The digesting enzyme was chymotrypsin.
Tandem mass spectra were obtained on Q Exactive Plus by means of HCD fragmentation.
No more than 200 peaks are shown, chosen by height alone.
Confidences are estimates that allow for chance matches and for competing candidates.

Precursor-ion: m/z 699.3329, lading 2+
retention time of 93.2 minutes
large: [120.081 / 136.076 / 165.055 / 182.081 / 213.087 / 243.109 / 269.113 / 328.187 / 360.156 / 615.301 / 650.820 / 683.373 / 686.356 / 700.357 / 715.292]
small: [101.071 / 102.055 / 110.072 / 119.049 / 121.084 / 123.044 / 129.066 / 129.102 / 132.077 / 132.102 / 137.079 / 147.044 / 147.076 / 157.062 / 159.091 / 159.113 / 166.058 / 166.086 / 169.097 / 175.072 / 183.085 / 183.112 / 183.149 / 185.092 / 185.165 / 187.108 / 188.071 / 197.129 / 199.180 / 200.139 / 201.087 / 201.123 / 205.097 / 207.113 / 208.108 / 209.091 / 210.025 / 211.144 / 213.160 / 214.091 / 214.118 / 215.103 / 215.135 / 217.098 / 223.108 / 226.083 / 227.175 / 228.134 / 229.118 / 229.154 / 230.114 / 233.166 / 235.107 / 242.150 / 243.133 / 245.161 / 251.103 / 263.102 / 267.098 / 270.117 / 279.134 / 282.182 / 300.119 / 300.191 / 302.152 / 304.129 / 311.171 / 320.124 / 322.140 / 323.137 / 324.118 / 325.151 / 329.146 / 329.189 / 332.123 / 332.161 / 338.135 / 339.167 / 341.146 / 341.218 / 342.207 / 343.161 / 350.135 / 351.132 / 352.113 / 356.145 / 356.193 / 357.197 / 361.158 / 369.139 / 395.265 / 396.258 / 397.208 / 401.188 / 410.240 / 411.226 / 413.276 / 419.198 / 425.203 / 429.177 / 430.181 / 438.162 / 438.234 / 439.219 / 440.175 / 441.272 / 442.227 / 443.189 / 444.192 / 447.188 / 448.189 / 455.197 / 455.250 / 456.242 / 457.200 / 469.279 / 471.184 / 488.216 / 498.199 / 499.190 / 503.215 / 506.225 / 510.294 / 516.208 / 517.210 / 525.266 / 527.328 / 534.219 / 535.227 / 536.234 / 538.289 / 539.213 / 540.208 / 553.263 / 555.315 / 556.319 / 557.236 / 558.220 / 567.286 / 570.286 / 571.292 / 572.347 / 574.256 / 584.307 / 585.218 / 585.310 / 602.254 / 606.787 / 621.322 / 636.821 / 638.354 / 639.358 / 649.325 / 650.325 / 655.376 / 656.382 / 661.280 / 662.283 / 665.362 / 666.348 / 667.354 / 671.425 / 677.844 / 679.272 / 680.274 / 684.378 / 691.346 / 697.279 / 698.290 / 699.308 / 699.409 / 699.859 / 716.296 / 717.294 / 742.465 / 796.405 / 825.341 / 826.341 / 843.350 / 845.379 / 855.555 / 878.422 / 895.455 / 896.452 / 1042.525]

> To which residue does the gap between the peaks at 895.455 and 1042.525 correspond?
Measured gap 147.070 versus residue mass 147.068: a match to phenylalanine (F).

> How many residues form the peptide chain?
A total of 12 residues.

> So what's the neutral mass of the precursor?
With 1.00728 as the proton mass, (m/z − 1.00728) × 2 = 1396.651 Da.

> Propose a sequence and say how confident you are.
VDILNQPDFSSY
ID confidence: confident, 99%

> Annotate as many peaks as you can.
101.07 Imm-Q, 120.08 Imm-F, 121.08 Imm-F 13C, 136.08 Imm-Y, 137.08 Imm-Y 13C, 147.08 int SS-CO, 157.06 int SS-H2O, 175.07 int SS, 182.08 y1, 183.09 y1 13C, 185.09 int PD-CO, 187.11 a2, 199.18 int IL-CO, 200.14 int LN-CO, 201.12 int DI-CO, 207.11 int FS-CO, 213.09 int PD, 214.09 int PD 13C, 215.10 b2, 217.10 int FS-H2O, 227.18 int IL, 228.13 int LN, 229.12 int DI, 235.11 int FS, 243.11 int NQ, 251.10 y2-H2O, 263.10 int DF, 269.11 y2, 270.12 y2 13C, 300.19 a3, 304.13 int FSS-H2O, 322.14 int FSS, 328.19 b3, 329.19 b3 13C, 332.12 int DFS-H2O, 338.14 y3-H2O, 341.15 int QPD, 341.22 int ILN, 350.14 int DFS, 356.15 y3, 356.19 int LNQ, 357.20 int LNQ 13C, 360.16 int PDF, 361.16 int PDF 13C, 413.28 a4, 441.27 b4, 447.19 int PDFS, 448.19 int PDFS 13C, 456.24 int DILN, 469.28 int ILNQ, 488.22 int QPDF, 503.22 y4, 534.22 int PDFSS, 538.29 b5-NH3, 555.32 b5, 556.32 b5 13C, 655.38 a6, 656.38 a6 13C, 665.36 b6-H2O, 666.35 b6-NH3, 667.35 b6-NH3 13C, 683.37 b6, 684.38 b6 13C, 697.28 y6-H2O, 715.29 y6, 716.30 y6 13C, 717.29 y6 13C2, 825.34 y7-H2O, 826.34 y7-H2O 13C, 843.35 y7, 878.42 b8-NH3, 895.46 b8, 896.45 b8 13C, 1042.53 b9

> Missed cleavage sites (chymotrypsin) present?
Count: 2. Location: after L4 and F9.

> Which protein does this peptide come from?
Medium-chain acyl-CoA ligase ACSF2, mitochondrial (ACSF2, Q96CM8), residues 361 to 372.

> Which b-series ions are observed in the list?
b2, b3, b4, b5, b6, b8 and b9.

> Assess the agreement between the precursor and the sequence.
The calculated m/z equals 699.3328; accordingly, the error equals +0.1 ppm.